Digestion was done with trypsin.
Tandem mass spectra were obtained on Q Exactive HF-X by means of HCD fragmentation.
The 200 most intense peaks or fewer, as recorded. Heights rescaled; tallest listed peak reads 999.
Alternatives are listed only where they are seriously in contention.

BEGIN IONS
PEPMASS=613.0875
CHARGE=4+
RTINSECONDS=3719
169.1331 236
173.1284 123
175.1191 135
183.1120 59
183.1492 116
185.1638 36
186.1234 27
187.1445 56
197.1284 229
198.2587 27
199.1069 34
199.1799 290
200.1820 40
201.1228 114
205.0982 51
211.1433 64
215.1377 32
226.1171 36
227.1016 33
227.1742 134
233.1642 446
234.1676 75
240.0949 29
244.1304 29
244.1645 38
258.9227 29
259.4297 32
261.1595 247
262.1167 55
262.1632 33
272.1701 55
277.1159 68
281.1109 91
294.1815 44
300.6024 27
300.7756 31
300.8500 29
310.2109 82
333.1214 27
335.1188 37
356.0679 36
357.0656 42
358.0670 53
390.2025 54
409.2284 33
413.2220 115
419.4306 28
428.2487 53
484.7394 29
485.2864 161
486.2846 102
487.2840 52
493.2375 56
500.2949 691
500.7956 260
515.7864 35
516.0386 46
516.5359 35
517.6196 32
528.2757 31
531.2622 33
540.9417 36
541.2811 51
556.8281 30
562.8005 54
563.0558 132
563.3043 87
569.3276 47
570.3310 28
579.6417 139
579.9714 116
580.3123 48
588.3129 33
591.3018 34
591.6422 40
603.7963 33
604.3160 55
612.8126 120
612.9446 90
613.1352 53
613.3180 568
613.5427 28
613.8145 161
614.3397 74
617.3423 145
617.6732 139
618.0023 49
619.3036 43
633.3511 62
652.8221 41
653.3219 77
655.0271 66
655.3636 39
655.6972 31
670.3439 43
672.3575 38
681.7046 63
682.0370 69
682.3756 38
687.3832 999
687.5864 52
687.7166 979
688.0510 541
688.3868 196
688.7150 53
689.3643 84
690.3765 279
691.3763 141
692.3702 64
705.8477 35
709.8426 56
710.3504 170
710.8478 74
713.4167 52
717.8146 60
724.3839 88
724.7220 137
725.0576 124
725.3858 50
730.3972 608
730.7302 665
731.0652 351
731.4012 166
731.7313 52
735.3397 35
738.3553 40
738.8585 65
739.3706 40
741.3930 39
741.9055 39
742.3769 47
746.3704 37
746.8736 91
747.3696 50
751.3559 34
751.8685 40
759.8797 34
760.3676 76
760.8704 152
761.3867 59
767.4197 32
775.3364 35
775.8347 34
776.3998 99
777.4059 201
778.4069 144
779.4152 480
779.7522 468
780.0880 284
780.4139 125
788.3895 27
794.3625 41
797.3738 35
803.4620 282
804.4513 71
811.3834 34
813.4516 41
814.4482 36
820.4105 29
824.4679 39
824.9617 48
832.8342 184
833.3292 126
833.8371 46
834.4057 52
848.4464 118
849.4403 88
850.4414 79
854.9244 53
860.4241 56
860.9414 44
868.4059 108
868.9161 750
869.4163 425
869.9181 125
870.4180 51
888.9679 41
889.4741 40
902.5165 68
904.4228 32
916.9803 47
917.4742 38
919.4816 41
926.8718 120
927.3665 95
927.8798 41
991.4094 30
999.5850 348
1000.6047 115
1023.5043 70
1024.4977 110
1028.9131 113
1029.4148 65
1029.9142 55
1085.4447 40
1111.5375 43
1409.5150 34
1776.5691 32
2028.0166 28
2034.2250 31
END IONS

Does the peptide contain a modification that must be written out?
No, none.

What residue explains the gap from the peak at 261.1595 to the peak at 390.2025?
The spacing comes out at 129.0430. That corresponds to glutamate (E), residue mass 129.0426.

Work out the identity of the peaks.
175.1191 y1+ +R, 413.2220 y3+ +HT, 569.3276 y10++, 517.6196 y14+++, 579.6417 y16+++ +GE, 617.3423 y17+++ +L, 655.0271 y18+++ +I, 687.3832 y19+++ +P, 515.7864 y19++++, 730.3972 y20+++ +E, 779.4152 y21+++ +F, 261.1595 b2+ +IF, 390.2025 b3+ +E, 713.4167 b6+ +PIL, 692.3702 b13++, 741.9055 b14++ +V, 767.4197 y14-NH3++, 916.9803 y17-NH3++, 233.1642 a2+, 234.1676 a2+ M+1, 262.1632 b2+ M+1, 516.0386 y19++++ M+1, 579.9714 y16+++ M+1, 617.6732 y17+++ M+1, 618.0023 y17+++ M+2, 655.3636 y18+++ M+1, 655.6972 y18+++ M+2, 687.7166 y19+++ M+1, 688.0510 y19+++ M+2, 688.3868 y19+++ M+3, 730.7302 y20+++ M+1, 731.0652 y20+++ M+2, 731.4012 y20+++ M+3, 779.7522 y21+++ M+1, 780.0880 y21+++ M+2, 917.4742 y17-NH3++ M+1

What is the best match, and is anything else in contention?
IFEPILGEGRAEAVLLRGDHTR [0.99]